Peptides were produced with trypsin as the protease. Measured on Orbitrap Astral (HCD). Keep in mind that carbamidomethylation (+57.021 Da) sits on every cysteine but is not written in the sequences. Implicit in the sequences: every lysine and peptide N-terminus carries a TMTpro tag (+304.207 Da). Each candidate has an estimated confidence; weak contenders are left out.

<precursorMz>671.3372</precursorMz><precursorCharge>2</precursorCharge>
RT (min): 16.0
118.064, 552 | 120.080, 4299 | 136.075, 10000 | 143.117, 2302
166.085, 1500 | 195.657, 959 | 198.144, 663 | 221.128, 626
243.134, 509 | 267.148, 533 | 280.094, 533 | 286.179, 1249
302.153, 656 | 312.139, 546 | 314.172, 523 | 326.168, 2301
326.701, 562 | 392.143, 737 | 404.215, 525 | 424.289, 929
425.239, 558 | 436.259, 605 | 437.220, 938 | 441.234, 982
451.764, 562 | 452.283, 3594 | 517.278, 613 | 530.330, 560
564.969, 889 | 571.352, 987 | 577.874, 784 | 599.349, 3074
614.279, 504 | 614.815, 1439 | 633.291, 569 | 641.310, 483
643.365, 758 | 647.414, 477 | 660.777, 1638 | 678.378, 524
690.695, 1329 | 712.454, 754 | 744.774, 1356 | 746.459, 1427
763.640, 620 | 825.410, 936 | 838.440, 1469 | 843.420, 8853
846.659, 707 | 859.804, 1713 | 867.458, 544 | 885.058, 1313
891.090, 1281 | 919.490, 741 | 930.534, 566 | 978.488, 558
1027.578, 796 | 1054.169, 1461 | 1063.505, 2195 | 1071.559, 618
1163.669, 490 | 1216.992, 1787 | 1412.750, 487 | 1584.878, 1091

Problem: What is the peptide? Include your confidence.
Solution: FFEDYGLF
Conf.: very strong

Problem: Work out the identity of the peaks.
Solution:
y1 +F: 166.09
y5: 614.28
b1 +F: 452.28
b2 +F: 599.35
b4 +ED: 843.42
b6 +YG: 1063.51
b4-H2O: 825.41
a1: 424.29
a2: 571.35
internal-FED: 392.14
Imm-F: 120.08
Imm-Y: 136.08

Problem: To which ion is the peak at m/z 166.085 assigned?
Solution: The annotation at m/z 166.085 is y1, which stands for the last residue (F), charge 1+.

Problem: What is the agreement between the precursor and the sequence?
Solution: The calculated m/z equals 671.3379; accordingly, the error equals -1.1 ppm.

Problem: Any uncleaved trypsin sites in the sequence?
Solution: The peptide contains none.